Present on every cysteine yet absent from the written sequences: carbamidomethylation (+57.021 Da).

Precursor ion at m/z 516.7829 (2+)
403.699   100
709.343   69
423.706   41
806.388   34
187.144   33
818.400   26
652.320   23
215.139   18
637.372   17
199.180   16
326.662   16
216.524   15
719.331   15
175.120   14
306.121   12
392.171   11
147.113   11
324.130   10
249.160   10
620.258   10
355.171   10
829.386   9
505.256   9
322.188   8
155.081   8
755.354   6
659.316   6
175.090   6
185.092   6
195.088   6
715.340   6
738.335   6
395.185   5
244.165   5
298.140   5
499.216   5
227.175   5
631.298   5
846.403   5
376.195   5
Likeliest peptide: LLPGPENHR, probability 99%
Mods: none
Elemental formula: C45H73N15O13
Theoretical neutral mass: 1031.5512 Da
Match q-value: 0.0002
Observed mass: 1031.551 Da
Interpreted peaks: 175.120 [y1 +R], 652.320 [y5], 326.662 [y5 2+], 709.343 [y6 +G], 355.171 [y6 2+], 806.388 [y7 +P], 403.699 [y7 2+], 227.175 [b2 +LL], 395.185 [y7-NH3 2+], 199.180 [a2], 155.081 [PG internal]
Probably co-isolated: GEHGFIGCR (2+, m/z 516.74): 324.130 [b3], 392.171 [y3], 505.256 [y4], 846.403 [y7]

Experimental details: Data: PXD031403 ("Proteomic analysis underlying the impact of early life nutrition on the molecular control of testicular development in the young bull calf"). The sample was sourced from Bos taurus. Experimental condition: material: testes parenchyma. The digesting enzyme was trypsin. Spectra were recorded on Q Exactive using HCD fragmentation.